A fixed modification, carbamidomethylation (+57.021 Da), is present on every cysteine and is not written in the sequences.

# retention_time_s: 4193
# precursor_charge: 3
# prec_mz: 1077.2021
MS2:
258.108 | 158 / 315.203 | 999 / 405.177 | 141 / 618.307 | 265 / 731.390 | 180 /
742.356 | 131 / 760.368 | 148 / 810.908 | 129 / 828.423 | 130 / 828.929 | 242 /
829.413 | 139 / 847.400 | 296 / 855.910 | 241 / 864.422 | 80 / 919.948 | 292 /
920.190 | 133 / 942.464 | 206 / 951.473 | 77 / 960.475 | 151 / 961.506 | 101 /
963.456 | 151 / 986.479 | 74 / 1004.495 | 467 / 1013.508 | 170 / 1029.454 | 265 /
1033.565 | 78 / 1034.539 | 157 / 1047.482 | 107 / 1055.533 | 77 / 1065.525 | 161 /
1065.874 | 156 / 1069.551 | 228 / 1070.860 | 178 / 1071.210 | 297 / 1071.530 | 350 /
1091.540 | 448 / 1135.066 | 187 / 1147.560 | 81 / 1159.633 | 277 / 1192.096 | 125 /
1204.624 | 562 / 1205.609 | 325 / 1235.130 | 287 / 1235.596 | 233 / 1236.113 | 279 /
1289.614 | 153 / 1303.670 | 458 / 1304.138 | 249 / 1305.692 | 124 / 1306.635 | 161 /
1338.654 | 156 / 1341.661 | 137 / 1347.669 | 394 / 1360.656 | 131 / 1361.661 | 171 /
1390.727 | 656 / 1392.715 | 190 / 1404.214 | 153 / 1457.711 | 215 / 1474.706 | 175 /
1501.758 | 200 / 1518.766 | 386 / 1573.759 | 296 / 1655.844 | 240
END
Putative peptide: SSTFLSHSISNQANVHQSVISSWLSTDPAK isolated at M+1 [90%]
Elemental formula: C140H218N40O48 | Matched intensity: 69% | Backbone bonds with an ion: 17 of 29 | Protein's organism: Homo sapiens | Observed mass: 3228.584 Da (M+1 peak) | Residues the ladder does not order: S1-H7, S10-N11, S22-W23, S25-D27, P28-K30
Identified fragments:
- 315.203: y3
- 618.307: y6
- 731.390: y7
- 1004.495: y9
- 1091.540: y10
- 1204.624: y11
- 1303.670: y12
- 1390.727: y13
- 1518.766: y14
- 1655.844: y15
- 828.423: y15^2
- 1034.539: y19^2
- 1135.066: y21^2
- 1235.130: y23^2
- 760.368: b7
- 847.400: b8
- 960.475: b9
- 1289.614: b12
- 1360.656: b13
- 1474.706: b14
- 1573.759: b15
- 855.910: b16^2
- 919.948: b17^2
- 963.456: b18^2
- 1069.551: b20^2
- 1457.711: b27^2
- 986.479: y9-H2O
- 1501.758: y14-NH3
- 961.506: y18-H2O^2
- 1338.654: y25-NH3^2
- 258.108: b3-H2O
- 405.177: b4-H2O
- 742.356: b7-H2O
- 942.464: b9-H2O
- 1147.560: b22-H2O^2
- 1070.860: precursor-H2O^3
- 1071.210: precursor-NH3^3
- 828.929: y15^2 isotope
- 1361.661: b13 isotope

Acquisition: The material is from Homo sapiens. Sample conditions: strain: U2OS; treatment: hydroxyurea; time: 24 h; extract: His10-SUMO-2 conjugate purification (denaturing). The proteins had been digested by trypsin. The fragments were produced by HCD.